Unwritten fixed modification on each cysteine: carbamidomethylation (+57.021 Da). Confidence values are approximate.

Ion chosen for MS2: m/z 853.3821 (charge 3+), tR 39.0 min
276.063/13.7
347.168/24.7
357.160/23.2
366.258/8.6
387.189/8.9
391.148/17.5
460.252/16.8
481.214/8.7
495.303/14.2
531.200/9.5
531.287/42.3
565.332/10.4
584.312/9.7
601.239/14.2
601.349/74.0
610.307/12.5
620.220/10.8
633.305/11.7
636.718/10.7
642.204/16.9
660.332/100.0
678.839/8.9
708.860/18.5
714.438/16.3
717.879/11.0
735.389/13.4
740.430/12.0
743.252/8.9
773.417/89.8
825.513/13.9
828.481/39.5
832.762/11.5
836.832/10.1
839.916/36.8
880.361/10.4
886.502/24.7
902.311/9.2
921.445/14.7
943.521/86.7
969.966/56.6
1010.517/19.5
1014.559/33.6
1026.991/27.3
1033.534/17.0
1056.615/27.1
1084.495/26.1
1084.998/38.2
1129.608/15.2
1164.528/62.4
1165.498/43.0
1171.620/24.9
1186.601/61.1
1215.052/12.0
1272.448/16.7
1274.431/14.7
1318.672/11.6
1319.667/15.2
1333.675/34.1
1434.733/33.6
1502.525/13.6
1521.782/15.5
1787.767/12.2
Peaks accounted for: 276.06 -> internal CD, 347.17 -> y3, 391.15 -> b3, 460.25 -> y4, 531.29 -> y5, 620.22 -> b5, 660.33 -> y6, 773.42 -> y7, 839.92 -> y15^2+, 886.50 -> y8, 921.45 -> y16^2+, 943.52 -> y9, 969.97 -> y17^2+, 1026.99 -> y18^2+, 1056.62 -> y10, 1084.50 -> y19^2+, 1085.00 -> y19^2+ 13C, 1164.53 -> y20^2+, 1171.62 -> y11, 1274.43 -> b10, 1502.53 -> b12
Match: MVCDNPYPCDLDLGLIEAIGDR + a sodium ion in place of a proton (+21.982 Da) (site open) (90%)
Source protein: 4-vinyl reductase 4VR domain-containing protein (MXAN_6755, Q1CXK1) | Position in protein: 138-159 | Protein's organism: Myxococcus xanthus | Precursor neutral mass: 2557.124 Da

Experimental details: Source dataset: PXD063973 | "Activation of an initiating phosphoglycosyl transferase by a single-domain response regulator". Taxon: Myxococcus xanthus DK 1622. The study asks how the phosphorylated single-domain response regulator EpsW activates exopolysaccharide biosynthesis in Myxococcus xanthus. It compares whole-cell proteomes of an epsW deletion mutant and wild type, and uses MiniTurbo proximity labelling (mTurbo-EpsW versus an sfGFP-mTurbo control) in wild type, difE and difD difG mutant backgrounds to find EpsW interaction partners. Recorded for this sample: strain: DK1622 background; material: cells. Protein cleavage by trypsin. The spectra come from Orbitrap Exploris 480, and fragmentation was by HCD.